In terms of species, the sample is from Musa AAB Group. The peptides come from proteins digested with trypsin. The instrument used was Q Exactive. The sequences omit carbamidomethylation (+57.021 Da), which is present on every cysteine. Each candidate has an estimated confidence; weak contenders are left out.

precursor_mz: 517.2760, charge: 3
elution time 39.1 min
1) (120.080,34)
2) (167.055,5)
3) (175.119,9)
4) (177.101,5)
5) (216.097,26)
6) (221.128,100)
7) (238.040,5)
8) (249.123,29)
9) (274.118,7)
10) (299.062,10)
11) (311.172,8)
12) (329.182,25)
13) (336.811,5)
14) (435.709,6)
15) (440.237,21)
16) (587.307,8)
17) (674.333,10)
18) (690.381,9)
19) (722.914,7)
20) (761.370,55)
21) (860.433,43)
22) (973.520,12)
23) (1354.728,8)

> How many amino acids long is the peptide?
Residue count: 14.

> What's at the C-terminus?
Arginine, written R.

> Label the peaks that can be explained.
[(175.119, "y(1) +R"), (440.237, "y(4) +GAH"), (587.307, "y(5) +F"), (674.333, "y(6) +S"), (761.370, "y(7) +S"), (860.433, "y(8) +V"), (973.520, "y(9) +I"), (249.123, "b(2) +TF"), (690.381, "b(6)"), (221.128, "a(2)"), (216.097, "int. SQ"), (311.172, "int. LSQ-H2O"), (329.182, "int. LSQ"), (120.080, "imm(F)")]

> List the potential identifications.
TFLSQIVSSFGAHR
How sure: secure
Could also be: none

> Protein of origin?
3-hydroxyisobutyryl-CoA hydrolase (GSMUA_148690.1, A0A804JBT6, Musa acuminata), residues 237 to 250.